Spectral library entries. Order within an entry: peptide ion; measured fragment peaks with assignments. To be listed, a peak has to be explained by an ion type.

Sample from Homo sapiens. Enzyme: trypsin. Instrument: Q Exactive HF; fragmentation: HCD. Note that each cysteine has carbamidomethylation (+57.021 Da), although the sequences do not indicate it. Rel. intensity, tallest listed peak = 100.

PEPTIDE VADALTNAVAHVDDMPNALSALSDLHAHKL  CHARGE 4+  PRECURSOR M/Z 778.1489
1304.742 / 26 "y12"
1191.649 / 100 "y11"
1173.630 / 12 "y11-H2O"
1104.613 / 35 "y10"
1033.580 / 37 "y9"
920.495 / 61 "y8"
902.480 / 9 "y8-H2O"
833.462 / 16 "y7"
794.438 / 15 "y15²⁺+i"
793.936 / 12 "y15²⁺"
718.435 / 33 "y6"
596.327 / 13 "y11²⁺"
468.291 / 15 "y4"
397.256 / 31 "y3"
371.192 / 15 "int(ADAL)"
357.176 / 29 "b4"
343.197 / 12 "int(ALSA)"
329.182 / 15 "a4"
300.155 / 18 "int(DAL)"
286.140 / 83 "b3"
283.140 / 43 "int(PNA)"
266.162 / 14 "int(HK)"
260.197 / 27 "y2"
258.109 / 37 "int(ADA)"
216.098 / 9 "int(TN)"
212.103 / 62 "int(PN)"
209.103 / 17 "int(AH)"
187.071 / 21 "int(AD)"
185.129 / 13 "int(AL)"
184.108 / 12 "int(PN-CO)"
171.113 / 78 "b2"
159.077 / 11 "int(SA)"
157.134 / 10 "int(AL-CO)"
143.118 / 96 "a2"
Certainty: 99%

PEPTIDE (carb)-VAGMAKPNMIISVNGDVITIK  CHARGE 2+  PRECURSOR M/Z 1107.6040
1613.894 / 29 "y15"
1596.858 / 3 "y15-NH3"
1271.765 / 5 "y12"
1169.608 / 6 "b11"
1158.672 / 10 "y11"
1056.539 / 5 "b10"
1045.593 / 14 "y10"
1027.545 / 8 "y20-H2O²⁺"
958.551 / 3 "y9"
943.458 / 5 "b9"
859.482 / 9 "y8"
745.448 / 6 "y7"
573.397 / 11 "y5"
569.312 / 8 "int(PNMII)"
474.329 / 11 "y4"
473.214 / 10 "b5"
402.179 / 36 "b4"
386.167 / 6 "int(VNGD)"
361.245 / 21 "y3"
359.176 / 6 "int(NMI)"
343.143 / 17 "int(PNM)"
331.142 / 18 "int(AGMA)"
314.208 / 4 "int(IIS)"
287.099 / 10 "int(NGD)"
271.140 / 100 "b3"
260.197 / 11 "y2"
260.107 / 12 "int(AGM)"
215.139 / 6 "int(IT)"
214.119 / 20 "b2"
212.103 / 10 "int(PN)"
200.140 / 24 "int(AK)"
187.145 / 6 "int(IT-CO)"
172.072 / 5 "int(NG)"
147.113 / 13 "y1"
143.082 / 8 "b1"
130.086 / 5 "y1-NH3"
129.103 / 36 "y1-H2O"
Certainty: 90%

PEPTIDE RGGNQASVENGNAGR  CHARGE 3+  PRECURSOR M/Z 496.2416
903.431 / 44 "y9"
899.435 / 8 "b9"
886.401 / 10 "y9-NH3"
885.414 / 6 "y9-H2O"
816.394 / 28 "y8"
770.390 / 20 "b8"
742.393 / 26 "a8"
717.329 / 100 "y7"
700.305 / 28 "y7-NH3"
699.318 / 21 "y7-H2O"
671.322 / 54 "b7"
653.314 / 55 "b7-H2O"
643.329 / 19 "a7"
588.286 / 86 "y6"
584.293 / 31 "b6"
571.257 / 15 "y6-NH3"
556.294 / 25 "a6"
513.254 / 89 "b5"
485.260 / 17 "a5"
474.244 / 38 "y5"
457.218 / 8 "y5-NH3"
417.221 / 12 "y4"
400.195 / 8 "y4-NH3"
385.194 / 35 "b4"
336.164 / 9 "b7²⁺"
327.656 / 13 "b7-NH3²⁺"
327.159 / 25 "b7-H2O²⁺"
303.178 / 21 "y3"
292.649 / 13 "b6²⁺"
257.131 / 30 "b5²⁺"
248.618 / 7 "b5-NH3²⁺"
232.141 / 15 "y2"
193.102 / 12 "b4²⁺"
187.109 / 9 "int(SV)"
175.120 / 23 "y1"
159.113 / 26 "int(SV-CO)"
158.094 / 10 "y1-NH3"
Certainty: 99%

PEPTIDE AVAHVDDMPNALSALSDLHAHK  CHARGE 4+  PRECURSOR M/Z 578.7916
1191.638 / 10 "y11"
1078.561 / 42 "y10"
1050.461 / 10 "b10"
991.533 / 12 "y9"
920.487 / 33 "y8"
839.370 / 85 "b8"
811.373 / 19 "a8"
807.409 / 66 "y7"
789.392 / 8 "y7-H2O"
737.393 / 12 "y14²⁺"
720.375 / 18 "y6"
708.331 / 100 "b7"
605.349 / 19 "y5"
539.786 / 22 "y10²⁺"
496.263 / 9 "y9²⁺"
492.267 / 24 "y4"
491.935 / 10 "y14³⁺"
478.278 / 20 "b5"
467.187 / 15 "int(HVDD)"
460.748 / 19 "y8²⁺"
396.222 / 10 "int(PNAL)"
379.206 / 22 "b4"
360.199 / 10 "y10³⁺"
355.209 / 16 "y3"
308.171 / 11 "int(VAH)"
299.173 / 10 "int(NAL)"
284.172 / 18 "y2"
283.140 / 38 "int(PNA)"
272.161 / 11 "int(ALS)"
266.160 / 12 "y2-H2O"
254.151 / 14 "int(ALS-H2O)"
212.103 / 67 "int(PN)"
209.103 / 19 "int(AH)"
201.124 / 12 "int(LS)"
185.129 / 9 "int(AL)"
184.108 / 9 "int(PN-CO)"
183.114 / 8 "int(LS-H2O)"
159.077 / 9 "int(SA)"
157.134 / 19 "int(AL-CO)"
147.113 / 17 "y1"
143.117 / 14 "a2"
131.082 / 16 "int(SA-CO)"
129.102 / 23 "y1-H2O"
Certainty: 99%

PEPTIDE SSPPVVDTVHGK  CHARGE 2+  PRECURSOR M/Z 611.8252
1048.574 / 7 "y10"
951.526 / 49 "y9"
854.471 / 11 "y8"
755.404 / 28 "y7"
656.336 / 12 "y6"
541.305 / 9 "y5"
524.793 / 100 "y10²⁺"
515.785 / 7 "y10-H2O²⁺"
508.276 / 6 "int(PPVVD)"
476.266 / 28 "y9²⁺"
393.250 / 4 "int(PPVV)"
341.190 / 20 "y3"
294.182 / 7 "int(PPV)"
254.113 / 6 "b3-H2O"
204.135 / 24 "y2"
186.123 / 4 "y2-H2O"
147.113 / 16 "y1"
147.076 / 6 "a2"
130.086 / 7 "y1-NH3"
129.102 / 21 "y1-H2O"
Certainty: 99%